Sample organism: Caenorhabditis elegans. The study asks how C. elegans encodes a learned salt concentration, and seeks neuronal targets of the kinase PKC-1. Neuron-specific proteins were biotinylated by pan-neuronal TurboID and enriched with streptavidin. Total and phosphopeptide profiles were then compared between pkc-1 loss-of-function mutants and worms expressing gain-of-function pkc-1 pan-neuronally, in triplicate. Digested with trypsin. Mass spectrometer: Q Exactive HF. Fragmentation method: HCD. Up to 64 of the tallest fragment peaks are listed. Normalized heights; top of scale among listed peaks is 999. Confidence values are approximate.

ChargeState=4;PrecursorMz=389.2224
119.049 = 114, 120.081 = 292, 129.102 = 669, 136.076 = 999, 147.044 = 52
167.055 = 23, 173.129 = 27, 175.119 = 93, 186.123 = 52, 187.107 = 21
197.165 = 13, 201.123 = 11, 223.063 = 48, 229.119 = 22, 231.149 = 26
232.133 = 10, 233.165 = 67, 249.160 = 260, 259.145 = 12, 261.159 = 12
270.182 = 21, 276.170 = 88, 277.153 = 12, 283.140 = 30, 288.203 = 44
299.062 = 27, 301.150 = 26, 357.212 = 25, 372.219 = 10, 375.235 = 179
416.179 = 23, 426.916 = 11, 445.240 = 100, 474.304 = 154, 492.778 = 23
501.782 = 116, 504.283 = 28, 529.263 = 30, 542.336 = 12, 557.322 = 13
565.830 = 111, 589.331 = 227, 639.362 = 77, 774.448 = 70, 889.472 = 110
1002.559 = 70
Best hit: YIFKIDGKDVSIR
Confidence: very strong
Runners-up: none found
Modifications: none
Precursor error: -0.5 ppm
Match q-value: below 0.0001
From protein: Methylcrotonoyl-CoA carboxylase subunit alpha, mitochondrial (mccc-1, O45430)
Location: 509-521
Precursor neutral mass: 1552.860 Da
Peak labels: [(120.081, "immonium F"), (136.076, "immonium Y"), (173.129, "int. SI-CO"), (175.119, "y1"), (186.123, "int. GK"), (187.107, "int. VS"), (201.123, "int. SI"), (229.119, "int. ID"), (233.165, "int. IF-CO"), (249.160, "a2"), (259.145, "b2-H2O"), (261.159, "int. IF"), (276.170, "int. FK"), (277.153, "b2"), (288.203, "y2"), (301.150, "int. DGK"), (357.212, "int. KID"), (375.235, "y3"), (416.179, "int. DGKD"), (445.240, "y8++"), (474.304, "y4"), (492.778, "y9-H2O++"), (501.782, "y9++"), (504.283, "int. FKID"), (557.322, "y10-NH3++"), (565.830, "y10++"), (589.331, "y5"), (639.362, "y11++"), (774.448, "y7"), (889.472, "y8"), (1002.559, "y9")]